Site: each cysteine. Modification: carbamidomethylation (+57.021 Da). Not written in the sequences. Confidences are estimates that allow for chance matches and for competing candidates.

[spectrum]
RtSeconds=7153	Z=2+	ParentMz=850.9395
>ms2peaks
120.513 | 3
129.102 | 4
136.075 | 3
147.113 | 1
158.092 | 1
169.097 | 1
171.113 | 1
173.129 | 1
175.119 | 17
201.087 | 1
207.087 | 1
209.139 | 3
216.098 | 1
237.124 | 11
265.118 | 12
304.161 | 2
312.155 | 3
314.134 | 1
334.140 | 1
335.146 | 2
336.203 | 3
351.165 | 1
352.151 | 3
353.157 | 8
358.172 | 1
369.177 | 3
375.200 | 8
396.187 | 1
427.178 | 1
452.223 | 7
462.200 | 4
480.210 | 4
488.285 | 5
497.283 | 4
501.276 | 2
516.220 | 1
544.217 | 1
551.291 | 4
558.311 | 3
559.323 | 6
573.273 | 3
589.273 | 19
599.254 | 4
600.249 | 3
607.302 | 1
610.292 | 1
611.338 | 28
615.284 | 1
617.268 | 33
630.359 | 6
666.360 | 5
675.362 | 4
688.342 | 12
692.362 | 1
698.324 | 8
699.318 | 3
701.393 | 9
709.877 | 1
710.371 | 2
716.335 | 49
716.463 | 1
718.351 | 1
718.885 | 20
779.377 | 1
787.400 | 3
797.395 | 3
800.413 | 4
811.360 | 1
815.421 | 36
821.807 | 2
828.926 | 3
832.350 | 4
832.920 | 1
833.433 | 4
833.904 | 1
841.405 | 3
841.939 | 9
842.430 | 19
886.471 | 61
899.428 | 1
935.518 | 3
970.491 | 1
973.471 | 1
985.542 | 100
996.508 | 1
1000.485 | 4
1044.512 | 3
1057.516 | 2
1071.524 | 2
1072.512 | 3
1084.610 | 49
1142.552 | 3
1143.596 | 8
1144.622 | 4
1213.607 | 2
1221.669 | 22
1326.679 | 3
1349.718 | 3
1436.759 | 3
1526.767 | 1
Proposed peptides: {"TYSQHVVANAAALAER": "99%"}
Modified residues: none; Molecular formula: C73H117N23O24; Calculated mass: 1699.8642 Da; Explained intensity: 81%; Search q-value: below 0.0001; Order not fixed by the main ion series: A8-N9
Marked peaks: 136.075 immonium Y, 158.092 y1-NH3, 171.113 internal-VA, 175.119 y1, 201.087 internal-AE, 216.098 internal-SQ, 237.124 a2, 265.118 b2, 304.161 y2, 334.140 b3-H2O, 335.146 internal-SQH-H2O, 336.203 internal-HVV, 352.151 b3, 353.157 internal-SQH, 358.172 y3-NH3, 375.200 y3, 452.223 internal-SQHV, 462.200 b4-H2O, 480.210 b4, 488.285 y4, 516.220 internal-YSQH, 559.323 y5, 589.273 a5, 599.254 b5-H2O, 600.249 b5-NH3, 607.302 b12++, 611.338 y12++, 617.268 b5, 630.359 y6, 666.360 y13-H2O++, 675.362 y13++, 688.342 a6, 698.324 b6-H2O, 701.393 y7, 709.877 y14-H2O++, 710.371 y14-NH3++, 716.335 b6, 718.885 y14++, 797.395 b7-H2O, 800.413 y15++, 841.939 p-H2O++, 842.430 p-NH3++, 886.471 y9, 985.542 y10, 1000.485 b9, 1071.524 b10, 1084.610 y11, 1142.552 b11, 1213.607 b12, 1221.669 y12, 1326.679 b13, 1349.718 y13, 1436.759 y14, 1526.767 b15

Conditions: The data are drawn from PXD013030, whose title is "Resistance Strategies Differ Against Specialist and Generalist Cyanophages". The sample: organism: Synechococcus; treatment: cyanophage infection. For digestion, trypsin was used. Instrument = Q Exactive; fragmentation = HCD.